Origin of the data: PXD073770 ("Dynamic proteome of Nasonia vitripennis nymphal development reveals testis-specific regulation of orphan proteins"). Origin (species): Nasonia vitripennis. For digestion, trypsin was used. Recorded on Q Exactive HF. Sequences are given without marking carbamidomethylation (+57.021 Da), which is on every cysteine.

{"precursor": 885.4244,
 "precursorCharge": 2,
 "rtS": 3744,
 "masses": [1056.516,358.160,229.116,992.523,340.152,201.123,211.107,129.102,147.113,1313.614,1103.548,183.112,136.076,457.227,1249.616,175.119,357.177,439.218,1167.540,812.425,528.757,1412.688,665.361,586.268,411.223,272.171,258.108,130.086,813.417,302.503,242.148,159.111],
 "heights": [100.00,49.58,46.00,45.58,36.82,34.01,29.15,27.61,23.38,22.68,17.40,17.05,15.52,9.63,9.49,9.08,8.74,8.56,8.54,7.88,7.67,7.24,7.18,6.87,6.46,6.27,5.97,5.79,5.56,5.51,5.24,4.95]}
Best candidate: EVEVEQPM[+15.9949]FGANYIK, 0.99
Mods: oxidation on M8; Calculated mass: 1768.8342 Da; Precursor mass error: +0.0 ppm; Intensity explained: 80%; Cleavages seen: 8 of 14; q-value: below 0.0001; Protein: GRAM domain-containing protein (A0A7M7G6K5); Residues: 77-91; Measured neutral mass: 1768.834 Da
Explained peaks: y1-H2O+ 129.102, y1-NH3+ 130.086, Imm-Y 136.076, y1+ 147.113, a2+ 201.123, b2-H2O+ 211.107, b2+ 229.116, internal-EQ 258.108, b3-H2O+ 340.152, internal-VEQ 357.177, b3+ 358.160, b4-H2O+ 439.218, b4+ 457.227, y9++ 528.757, b5+ 586.268, y6+ 665.361, y7+ 812.425, y9+ 1056.516, y10-NH3+ 1167.540, y11-CH4SO+ 1249.616, y11+ 1313.614, y12+ 1412.688